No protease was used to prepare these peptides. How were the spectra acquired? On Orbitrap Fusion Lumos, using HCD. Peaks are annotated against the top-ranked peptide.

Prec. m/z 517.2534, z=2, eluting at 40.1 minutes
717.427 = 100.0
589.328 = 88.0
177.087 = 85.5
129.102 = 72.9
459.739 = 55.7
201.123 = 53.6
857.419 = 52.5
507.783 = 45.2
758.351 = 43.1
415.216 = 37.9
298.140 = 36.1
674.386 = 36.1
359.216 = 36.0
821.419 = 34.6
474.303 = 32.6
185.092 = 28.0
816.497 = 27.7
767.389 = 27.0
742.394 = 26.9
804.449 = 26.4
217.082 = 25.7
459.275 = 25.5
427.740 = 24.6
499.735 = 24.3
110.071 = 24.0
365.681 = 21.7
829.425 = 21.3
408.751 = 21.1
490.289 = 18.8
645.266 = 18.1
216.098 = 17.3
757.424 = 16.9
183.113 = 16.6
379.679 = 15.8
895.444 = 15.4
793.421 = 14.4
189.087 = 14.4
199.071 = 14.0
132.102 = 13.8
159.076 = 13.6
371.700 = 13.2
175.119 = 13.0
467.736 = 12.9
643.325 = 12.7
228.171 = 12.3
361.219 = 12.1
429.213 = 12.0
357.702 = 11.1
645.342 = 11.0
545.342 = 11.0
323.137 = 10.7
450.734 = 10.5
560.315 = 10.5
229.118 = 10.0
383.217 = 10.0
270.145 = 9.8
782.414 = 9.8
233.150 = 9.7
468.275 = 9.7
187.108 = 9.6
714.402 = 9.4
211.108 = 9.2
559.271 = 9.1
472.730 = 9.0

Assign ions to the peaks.
159.076 y2-H2O
177.087 y2
185.092 a2
323.137 b5++
379.679 b6++
427.740 y8-CH4SO++
429.213 b7++
450.734 y8-H2O++
459.739 y8++
472.730 b8++
545.342 y5
643.325 PM(ox)ERL internal
645.266 b5
674.386 y6
742.394 PM(ox)ERLV internal
757.424 y7-CH4SO
758.351 b6
793.421 b7-CH4SO
821.419 y7
829.425 a7
857.419 b7

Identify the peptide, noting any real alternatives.
DPM(ox)ERLVSA - very high, 99%

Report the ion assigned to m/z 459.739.
You are looking at y8++ at m/z 459.739, which corresponds to the last 8 residues (PMERLVSA), charge 2+.